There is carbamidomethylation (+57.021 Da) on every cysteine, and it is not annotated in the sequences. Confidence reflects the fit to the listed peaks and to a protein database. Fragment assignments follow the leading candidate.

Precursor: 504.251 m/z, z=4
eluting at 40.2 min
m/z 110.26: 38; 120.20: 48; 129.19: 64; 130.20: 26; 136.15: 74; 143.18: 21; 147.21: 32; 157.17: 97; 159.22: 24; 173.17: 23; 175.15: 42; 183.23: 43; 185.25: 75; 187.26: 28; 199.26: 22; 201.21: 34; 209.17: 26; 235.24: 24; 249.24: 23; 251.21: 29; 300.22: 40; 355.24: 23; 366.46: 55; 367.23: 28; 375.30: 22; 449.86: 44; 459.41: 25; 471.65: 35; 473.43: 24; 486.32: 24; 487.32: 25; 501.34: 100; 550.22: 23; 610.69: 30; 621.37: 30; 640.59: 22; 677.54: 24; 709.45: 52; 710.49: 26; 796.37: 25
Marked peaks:
147.21	y1 +K
501.34	y4 +PQE
251.21	y4^2+
709.45	y6 +AH
355.24	y6^2+
473.43	y11^3+
185.25	b2 +LA
129.19	y1-18
157.17	a2
110.26	imm. H
136.15	imm. Y
710.49	y6 isotope
Best candidate: LAALDLHAYW(kyn)M(ox)AHPQEK
Reliability: unlikely, 35%
Could also be: something else (likely, 65%)

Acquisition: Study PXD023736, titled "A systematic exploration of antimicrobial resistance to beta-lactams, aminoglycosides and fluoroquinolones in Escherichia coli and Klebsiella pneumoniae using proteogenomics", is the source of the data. The sample was sourced from Escherichia coli. Sample conditions: material: cell pellet; medium: Mueller-Hinton II broth; time: overnight culture. The proteins underwent trypsin digestion. Note that the data were acquired on Orbitrap Fusion Lumos with HCD fragmentation. The fragment scans are low resolution (about ±0.5 m/z).